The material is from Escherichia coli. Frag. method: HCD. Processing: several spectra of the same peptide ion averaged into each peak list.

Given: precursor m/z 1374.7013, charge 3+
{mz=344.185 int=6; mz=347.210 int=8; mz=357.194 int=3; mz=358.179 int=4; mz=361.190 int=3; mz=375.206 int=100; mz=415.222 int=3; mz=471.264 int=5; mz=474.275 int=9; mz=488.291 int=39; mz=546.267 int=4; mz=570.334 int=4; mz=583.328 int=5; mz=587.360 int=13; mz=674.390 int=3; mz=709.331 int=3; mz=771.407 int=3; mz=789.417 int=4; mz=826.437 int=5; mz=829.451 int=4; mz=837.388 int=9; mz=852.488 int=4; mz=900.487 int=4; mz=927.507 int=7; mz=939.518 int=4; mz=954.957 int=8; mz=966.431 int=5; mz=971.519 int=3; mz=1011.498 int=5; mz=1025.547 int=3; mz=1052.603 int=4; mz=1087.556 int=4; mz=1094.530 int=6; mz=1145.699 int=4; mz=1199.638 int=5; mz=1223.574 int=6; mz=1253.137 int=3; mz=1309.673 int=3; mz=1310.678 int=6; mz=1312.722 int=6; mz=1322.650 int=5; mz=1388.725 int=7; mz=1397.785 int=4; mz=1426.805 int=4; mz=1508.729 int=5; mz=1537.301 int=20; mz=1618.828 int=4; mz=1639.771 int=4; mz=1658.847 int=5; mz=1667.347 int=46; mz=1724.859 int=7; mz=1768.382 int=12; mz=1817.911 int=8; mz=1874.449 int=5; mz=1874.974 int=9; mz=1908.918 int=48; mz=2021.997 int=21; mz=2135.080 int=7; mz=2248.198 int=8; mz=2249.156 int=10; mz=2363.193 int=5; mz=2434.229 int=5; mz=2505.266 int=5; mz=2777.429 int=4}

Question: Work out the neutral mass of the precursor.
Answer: The m/z less the proton mass (1.00728), all multiplied by 3, is 4121.082 Da.

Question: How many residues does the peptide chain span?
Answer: Peptide length = 38 residues.

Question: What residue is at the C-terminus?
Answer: Residue: arginine (R).

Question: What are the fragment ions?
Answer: 546.267 = y5, 709.331 = y6 +Y, 837.388 = y8 +GA, 966.431 = y9 +E, 1094.530 = y10 +K, 1223.574 = y11 +E, 1322.650 = y12 +V, 1508.729 = y13 +W, 1639.771 = y14 +M, 1908.918 = y17 +PTA, 954.957 = y17^2, 2021.997 = y18 +L, 1011.498 = y18^2, 2135.080 = y19 +I, 2248.198 = y20 +L, 2363.193 = y21 +D, 2434.229 = y22 +A, 2505.266 = y23 +A, 1253.137 = y23^2, 1309.673 = y24^2 +L, 1388.725 = y26^2 +SA, 1537.301 = y29^2 +PTV, 1618.828 = y30^2 +Y, 1667.347 = y31^2 +P, 1724.859 = y32^2 +D, 1768.382 = y33^2 +S, 1817.911 = y34^2 +V, 375.206 = b3 +NFI, 488.291 = b4 +I, 587.360 = b5 +V, 674.390 = b6 +S, 789.417 = b7 +D, 1874.974 = b18, 1874.449 = b35^2, 1658.847 = y31-17^2, 357.194 = b3-18, 358.179 = b3-17, 471.264 = b4-17, 570.334 = b5-17, 771.407 = b7-18, 347.210 = a3, 415.222 = internal IVSD

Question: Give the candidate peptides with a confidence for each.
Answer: {"NFIIVSDPYPTVSALAADLILPTAMWVEKEGAYGNAER": 0.99}

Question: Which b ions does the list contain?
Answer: b3, b4, b5, b6, b7, b18 and b35.

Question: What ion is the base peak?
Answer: It is b3 at m/z 375.206: the first 3 residues (NFI), charge 1+.

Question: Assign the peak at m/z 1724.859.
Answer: Ion y32^2 is the peak at m/z 1724.859: the last 32 residues (DPYPTVSALAADLILPTAMWVEKEGAYGNAER), charge 2+.